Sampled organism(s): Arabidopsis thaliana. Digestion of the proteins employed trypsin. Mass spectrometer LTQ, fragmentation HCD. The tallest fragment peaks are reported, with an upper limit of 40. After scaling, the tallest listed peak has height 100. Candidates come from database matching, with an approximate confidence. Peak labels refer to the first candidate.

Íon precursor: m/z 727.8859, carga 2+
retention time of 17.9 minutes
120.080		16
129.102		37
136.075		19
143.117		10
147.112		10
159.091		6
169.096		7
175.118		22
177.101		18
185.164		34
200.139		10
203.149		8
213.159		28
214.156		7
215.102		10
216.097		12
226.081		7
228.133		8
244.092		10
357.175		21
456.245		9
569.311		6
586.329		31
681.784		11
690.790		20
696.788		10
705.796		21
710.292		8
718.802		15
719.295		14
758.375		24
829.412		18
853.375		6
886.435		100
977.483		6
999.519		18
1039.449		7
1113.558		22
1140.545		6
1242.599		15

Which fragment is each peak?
{"y8": 886.44, "a2": 185.16, "y5": 586.33, "b2": 213.16, "y6": 758.38, "y10": 1113.56, "y1": 175.12, "internal LEN": 357.18, "y9": 999.52, "y7": 829.41, "y11": 1242.60, "internal EN-CO": 216.10, "internal EN": 244.09, "internal NL-CO": 200.14, "b4": 456.25, "internal NL": 228.13, "internal EN-H2O": 226.08}

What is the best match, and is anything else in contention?
VLENLGAD(cam)PSNIR
Reliability: strong
Alternatives: n/a

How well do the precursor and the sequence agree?
+3.3 ppm, based on a calculated m/z of 727.8835.

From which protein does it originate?
Chaperone protein ClpC1, chloroplastic (CLPC1, Q9FI56), residues 216 to 228 (shared; other genes: 4).

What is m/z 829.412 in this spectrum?
m/z 829.412 represents y7, namely the last 7 residues (ADPSNIR), charge 1+.